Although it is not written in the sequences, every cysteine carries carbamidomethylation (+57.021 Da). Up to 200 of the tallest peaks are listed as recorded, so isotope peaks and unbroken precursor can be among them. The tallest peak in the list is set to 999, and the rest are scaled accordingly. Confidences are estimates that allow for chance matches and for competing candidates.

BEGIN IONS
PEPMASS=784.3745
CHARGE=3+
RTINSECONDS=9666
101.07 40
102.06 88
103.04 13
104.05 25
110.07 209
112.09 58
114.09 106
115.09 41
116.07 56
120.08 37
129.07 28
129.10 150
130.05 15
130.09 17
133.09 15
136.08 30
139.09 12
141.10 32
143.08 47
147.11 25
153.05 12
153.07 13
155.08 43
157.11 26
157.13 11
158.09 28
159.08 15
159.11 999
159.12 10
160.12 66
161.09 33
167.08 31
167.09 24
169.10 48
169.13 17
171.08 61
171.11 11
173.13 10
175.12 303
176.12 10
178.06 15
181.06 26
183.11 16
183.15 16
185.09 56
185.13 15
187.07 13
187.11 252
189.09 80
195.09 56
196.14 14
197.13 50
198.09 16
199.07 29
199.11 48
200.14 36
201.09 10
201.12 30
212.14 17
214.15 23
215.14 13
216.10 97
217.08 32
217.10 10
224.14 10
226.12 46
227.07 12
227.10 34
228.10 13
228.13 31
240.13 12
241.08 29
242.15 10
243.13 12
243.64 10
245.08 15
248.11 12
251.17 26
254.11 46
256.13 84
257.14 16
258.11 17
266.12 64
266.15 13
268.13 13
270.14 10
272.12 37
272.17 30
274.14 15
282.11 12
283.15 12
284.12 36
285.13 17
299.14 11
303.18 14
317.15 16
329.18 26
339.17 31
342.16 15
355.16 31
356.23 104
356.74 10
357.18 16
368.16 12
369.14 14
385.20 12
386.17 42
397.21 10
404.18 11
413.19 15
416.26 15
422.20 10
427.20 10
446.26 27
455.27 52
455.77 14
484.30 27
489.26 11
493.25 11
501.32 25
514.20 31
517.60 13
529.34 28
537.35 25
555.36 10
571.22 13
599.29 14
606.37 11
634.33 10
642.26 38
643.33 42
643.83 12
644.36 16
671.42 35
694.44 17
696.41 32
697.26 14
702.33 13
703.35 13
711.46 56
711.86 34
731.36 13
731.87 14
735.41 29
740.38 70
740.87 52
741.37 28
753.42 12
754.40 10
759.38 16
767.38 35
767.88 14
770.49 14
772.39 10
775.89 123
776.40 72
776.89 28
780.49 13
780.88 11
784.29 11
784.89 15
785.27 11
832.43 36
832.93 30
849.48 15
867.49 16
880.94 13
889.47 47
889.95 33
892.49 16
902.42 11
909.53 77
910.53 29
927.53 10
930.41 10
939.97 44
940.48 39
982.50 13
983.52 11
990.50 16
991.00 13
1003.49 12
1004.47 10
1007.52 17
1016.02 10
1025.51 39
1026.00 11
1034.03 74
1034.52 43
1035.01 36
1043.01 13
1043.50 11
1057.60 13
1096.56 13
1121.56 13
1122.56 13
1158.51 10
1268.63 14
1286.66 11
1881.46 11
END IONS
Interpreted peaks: y1 +R at 175.12; y4 +GLR at 501.32; y4 2+ at 251.17; y6 +PL at 711.46; y6 2+ at 356.23; b2 +SV at 187.11; b3 +S at 274.14; y1-H2O at 157.11; y1-NH3 at 158.09; y4-NH3 at 484.30; y6-NH3 at 694.44; y7-H3PO4 at 780.49; y8-H3PO4 at 909.53; y8-H3PO4 2+ at 455.27; y11-H3PO4 2+ at 643.33; y12-H3PO4 2+ at 711.86; y13-H3PO4 2+ at 740.38; y14-H3PO4 2+ at 775.89; y16-H3PO4 2+ at 889.47; y18-H3PO4 2+ at 990.50; y19-H3PO4 2+ at 1034.03; b2-H2O at 169.10; b3-H2O at 256.13; b4-H2O at 357.18; a2 at 159.11; internal AG-CO at 101.07; internal AG at 129.07; internal IA-CO at 157.13; internal ST-CO at 161.09; internal GH-CO at 167.09; internal ST-H2O at 171.08; internal LG at 171.11; internal IA at 185.13; internal ST at 189.09; internal GH at 195.09; internal TN-H2O at 198.09; internal NI-CO at 200.14; internal TN at 216.10; internal DE-CO at 217.08; internal DE-H2O at 227.07; internal NI at 228.13; internal IAG at 242.15; internal DE at 245.08; internal AGH at 266.12; internal TTN-H2O at 299.14; internal TTN at 317.15; internal TNI at 329.18; internal GHF at 342.16; internal STTN at 404.18; internal AGHF at 413.19; internal HFND at 514.20; internal PLGLR at 537.35; Imm-E at 102.06; Imm-H at 110.07; Imm-R-NH3 at 112.09; Imm-F at 120.08; a2 isotope at 160.12; y1 isotope at 176.12; internal TN isotope at 217.10; y6 2+ isotope at 356.74; y8-H3PO4 2+ isotope at 455.77; y11-H3PO4 2+ isotope at 643.83; y13-H3PO4 2+ isotope at 740.87; y13-H3PO4 2+ 2nd isotope at 741.37; y14-H3PO4 2+ isotope at 776.40; y14-H3PO4 2+ 2nd isotope at 776.89; y8-H3PO4 isotope at 910.53; y18-H3PO4 2+ isotope at 991.00; y19-H3PO4 2+ isotope at 1034.52; y19-H3PO4 2+ 2nd isotope at 1035.01
First choice: SVSTTNIAGHFNDES[+79.9663]PLGLRR
Confidence: almost certain, 99%
Chemical formula: C96H156N31O36P | Intensity explained: 60% | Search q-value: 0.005 | Protein match: Rho guanine nucleotide exchange factor 2 (ARHGEF2, Q92974) | Protein positions: 149-169

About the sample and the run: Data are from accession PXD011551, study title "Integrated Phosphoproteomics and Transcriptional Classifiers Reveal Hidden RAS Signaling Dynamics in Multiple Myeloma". Organism(s): Homo sapiens. Sample conditions: health: multiple myeloma; strain: MM.1S; extract: phosphopeptide enrichment (Fe3+-IMAC). The protease used was trypsin. Fragmentation: HCD; instrument: Q Exactive Plus.